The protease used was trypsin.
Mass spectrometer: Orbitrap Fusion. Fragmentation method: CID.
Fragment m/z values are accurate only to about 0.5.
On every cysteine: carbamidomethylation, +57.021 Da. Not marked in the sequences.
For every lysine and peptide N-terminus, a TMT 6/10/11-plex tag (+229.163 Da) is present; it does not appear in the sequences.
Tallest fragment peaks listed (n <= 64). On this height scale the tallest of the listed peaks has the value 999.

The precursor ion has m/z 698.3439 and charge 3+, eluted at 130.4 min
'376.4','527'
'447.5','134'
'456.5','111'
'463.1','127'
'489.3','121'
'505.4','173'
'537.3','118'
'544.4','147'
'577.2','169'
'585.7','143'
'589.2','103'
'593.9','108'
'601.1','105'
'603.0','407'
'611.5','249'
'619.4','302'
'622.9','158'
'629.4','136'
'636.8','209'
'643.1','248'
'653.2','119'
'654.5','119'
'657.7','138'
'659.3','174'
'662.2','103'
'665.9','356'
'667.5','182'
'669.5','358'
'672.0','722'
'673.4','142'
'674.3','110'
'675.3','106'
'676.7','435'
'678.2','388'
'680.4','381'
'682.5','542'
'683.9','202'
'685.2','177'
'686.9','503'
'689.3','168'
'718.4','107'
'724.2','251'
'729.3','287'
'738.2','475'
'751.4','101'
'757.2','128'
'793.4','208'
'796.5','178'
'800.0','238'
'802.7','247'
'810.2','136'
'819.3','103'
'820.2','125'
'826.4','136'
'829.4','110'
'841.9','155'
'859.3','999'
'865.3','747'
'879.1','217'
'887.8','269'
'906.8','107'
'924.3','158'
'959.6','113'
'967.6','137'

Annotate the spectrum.
376.4 [y1], 619.4 [y3], 718.4 [y4], 463.1 [b6²⁺], 622.9 [b8²⁺], 738.2 [b10²⁺], 859.3 [b12²⁺], 505.4 [y2 or y6²⁺]

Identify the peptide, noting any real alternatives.
AYLM(ox)SICCMVNEK [very likely]

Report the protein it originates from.
RNA helicase aquarius (AQR, O60306), residues 89 to 101.

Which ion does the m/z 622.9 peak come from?
For m/z 622.9, the assignment is b8²⁺: the first 8 residues (AYLMSICC), charge 2+.

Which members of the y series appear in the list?
y1, y3 and y4.